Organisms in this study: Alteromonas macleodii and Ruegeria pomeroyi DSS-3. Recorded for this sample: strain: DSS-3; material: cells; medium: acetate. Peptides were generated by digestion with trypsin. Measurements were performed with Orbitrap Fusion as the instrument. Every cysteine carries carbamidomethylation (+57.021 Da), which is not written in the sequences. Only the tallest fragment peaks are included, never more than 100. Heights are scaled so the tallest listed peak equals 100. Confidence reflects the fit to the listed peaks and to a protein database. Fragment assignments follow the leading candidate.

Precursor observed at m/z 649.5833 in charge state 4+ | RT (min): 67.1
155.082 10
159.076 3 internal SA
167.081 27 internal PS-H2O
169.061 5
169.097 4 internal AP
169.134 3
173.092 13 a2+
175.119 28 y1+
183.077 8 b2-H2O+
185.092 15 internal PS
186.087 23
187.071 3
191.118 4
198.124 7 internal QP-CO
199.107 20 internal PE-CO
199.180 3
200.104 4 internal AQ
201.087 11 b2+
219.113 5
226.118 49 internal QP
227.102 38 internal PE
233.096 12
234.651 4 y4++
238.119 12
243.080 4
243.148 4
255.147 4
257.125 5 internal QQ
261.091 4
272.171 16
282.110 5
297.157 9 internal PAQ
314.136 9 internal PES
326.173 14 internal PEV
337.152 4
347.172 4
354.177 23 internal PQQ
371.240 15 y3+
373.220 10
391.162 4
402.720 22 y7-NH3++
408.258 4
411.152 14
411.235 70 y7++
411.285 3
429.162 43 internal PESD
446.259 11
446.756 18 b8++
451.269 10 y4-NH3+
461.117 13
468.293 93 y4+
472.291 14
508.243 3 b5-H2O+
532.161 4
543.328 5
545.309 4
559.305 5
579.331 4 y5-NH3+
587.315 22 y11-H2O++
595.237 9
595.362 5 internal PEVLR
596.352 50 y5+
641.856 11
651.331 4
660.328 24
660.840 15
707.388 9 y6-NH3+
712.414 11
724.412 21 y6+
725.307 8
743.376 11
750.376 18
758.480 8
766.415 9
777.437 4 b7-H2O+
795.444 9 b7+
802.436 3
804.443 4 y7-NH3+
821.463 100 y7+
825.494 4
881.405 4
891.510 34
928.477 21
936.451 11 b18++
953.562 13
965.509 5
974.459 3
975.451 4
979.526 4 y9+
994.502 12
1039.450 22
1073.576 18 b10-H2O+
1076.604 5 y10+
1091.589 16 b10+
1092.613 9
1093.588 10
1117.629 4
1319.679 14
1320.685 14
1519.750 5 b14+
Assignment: EAPEVLRPAQPESDPSAPQQPPVR
Probability correct: 98%
Elemental formula: C112H179N33O38 | Calculated monoisotopic mass: 2594.3089 Da | Share of listed intensity explained: 62% | Cleavages seen: 12 of 23 | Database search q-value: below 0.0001 | Protein's organism: Ruegeria pomeroyi